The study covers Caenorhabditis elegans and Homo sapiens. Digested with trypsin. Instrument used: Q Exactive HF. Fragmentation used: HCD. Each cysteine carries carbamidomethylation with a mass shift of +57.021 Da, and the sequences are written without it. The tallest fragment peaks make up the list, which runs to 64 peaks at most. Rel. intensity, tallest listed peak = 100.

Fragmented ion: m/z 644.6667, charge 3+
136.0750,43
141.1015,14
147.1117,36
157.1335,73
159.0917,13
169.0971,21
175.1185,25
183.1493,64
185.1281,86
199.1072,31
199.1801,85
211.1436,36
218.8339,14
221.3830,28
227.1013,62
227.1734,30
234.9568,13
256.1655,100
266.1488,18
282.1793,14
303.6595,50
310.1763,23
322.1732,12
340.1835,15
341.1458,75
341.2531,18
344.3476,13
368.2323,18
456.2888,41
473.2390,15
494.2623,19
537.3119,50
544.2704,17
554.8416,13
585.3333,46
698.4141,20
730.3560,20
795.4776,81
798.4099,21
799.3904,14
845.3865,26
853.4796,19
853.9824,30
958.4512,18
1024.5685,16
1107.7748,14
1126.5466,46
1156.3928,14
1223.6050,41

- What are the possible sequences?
  LAALPENPPAIDWAYYK (confident, 99%)

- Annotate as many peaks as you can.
  147.1117: y1+ +K; 310.1763: y2+ +Y; 473.2390: y3+ +Y; 544.2704: y4+ +A; 730.3560: y5+ +W; 845.3865: y6+ +D; 958.4512: y7+ +I; 1126.5466: y9+ +PA; 1223.6050: y10+ +P; 185.1281: b2+ +LA; 256.1655: b3+ +A; 157.1335: a2+; 266.1488: internal PPA; 282.1793: internal ALP; 322.1732: internal LPE-H2O; 340.1835: internal LPE; 341.1458: internal PEN; 494.2623: internal PPAID; 136.0750: immonium Y; 159.0917: immonium W

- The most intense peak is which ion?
  The signal at m/z 256.1655 corresponds to b3+, namely the first 3 residues (LAA), charge 1+.

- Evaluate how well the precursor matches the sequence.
  The m/z should be 644.6682 in theory, so the error is -2.4 ppm.

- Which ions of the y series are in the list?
  y1, y2, y3, y4, y5, y6, y7, y9 and y10.